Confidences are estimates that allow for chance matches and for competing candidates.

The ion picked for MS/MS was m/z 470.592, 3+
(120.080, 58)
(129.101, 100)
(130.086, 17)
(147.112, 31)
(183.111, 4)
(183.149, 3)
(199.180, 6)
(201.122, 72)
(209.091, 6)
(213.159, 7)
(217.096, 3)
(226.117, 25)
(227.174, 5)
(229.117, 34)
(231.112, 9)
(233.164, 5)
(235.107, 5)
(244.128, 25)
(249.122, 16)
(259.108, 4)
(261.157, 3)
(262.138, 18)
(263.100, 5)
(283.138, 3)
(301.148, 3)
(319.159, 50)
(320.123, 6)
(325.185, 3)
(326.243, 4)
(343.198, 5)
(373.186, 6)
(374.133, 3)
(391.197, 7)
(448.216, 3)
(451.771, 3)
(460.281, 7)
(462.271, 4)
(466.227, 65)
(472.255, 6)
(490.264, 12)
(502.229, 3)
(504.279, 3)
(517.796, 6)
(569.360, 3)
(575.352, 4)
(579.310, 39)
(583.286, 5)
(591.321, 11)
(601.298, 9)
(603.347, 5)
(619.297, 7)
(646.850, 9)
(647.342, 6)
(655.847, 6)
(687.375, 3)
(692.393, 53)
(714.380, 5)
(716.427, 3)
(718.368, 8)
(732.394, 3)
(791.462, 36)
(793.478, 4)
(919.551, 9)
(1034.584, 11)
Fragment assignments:
120.080 imm(F)
129.101 y1-H2O
130.086 y1-NH3
147.112 y1
199.180 LL-CO internal
201.122 a2
213.159 VL internal
227.174 LL internal
229.117 b2
233.164 LF-CO internal
235.107 FD-CO internal
244.128 y2-H2O
261.157 LF internal
262.138 y2
263.100 FD internal
301.148 y3-H2O
319.159 y3
320.123 FGD internal
326.243 VLL internal
343.198 DKV internal
391.197 FDK internal
448.216 y4-H2O
451.771 y8-NH3²⁺
460.281 y8²⁺
466.227 y4
490.264 FDKV internal
517.796 y9²⁺
579.310 y5
601.298 b5-H2O
646.850 y11-H2O²⁺
647.342 y11-NH3²⁺
655.847 y11²⁺
692.393 y6
718.368 b6
791.462 y7
919.551 y8
1034.584 y9
Hits:
* VEFDKVLLFGDK (confidence 99%)
Theoretical neutral mass: 1408.7602 Da
Share of listed intensity explained: 83%
Cleavages seen: 11 of 11
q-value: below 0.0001
Order taken from the database: none

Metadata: Digested with trypsin. Which instrument and fragmentation? Orbitrap Exploris 480 and HCD.